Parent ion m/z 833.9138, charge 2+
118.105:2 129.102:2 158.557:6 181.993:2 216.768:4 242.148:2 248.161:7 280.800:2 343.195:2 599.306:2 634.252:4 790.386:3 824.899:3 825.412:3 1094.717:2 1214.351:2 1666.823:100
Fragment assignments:
y1-H2O	129.102
b2	242.148
y2	248.161
b3	343.195
p-H2O^2	824.899
p-NH3^2	825.412
p	1666.823
Possible sequences:
1. IQTMDNQADRFVTK: tentative

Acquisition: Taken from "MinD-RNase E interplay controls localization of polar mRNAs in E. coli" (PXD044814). Organism: Escherichia coli. Sample details: strain: chi1488 (minicell-producing); material: minicells (cell poles); extract: anti-GFP pull-down of MS2-GFP-bound RNA, on-bead tryptic digest. The digestion used trypsin. The data come from Q Exactive Plus. Peaks come from MaxQuant's processed lists, in which most multiply charged fragments are given as 1+.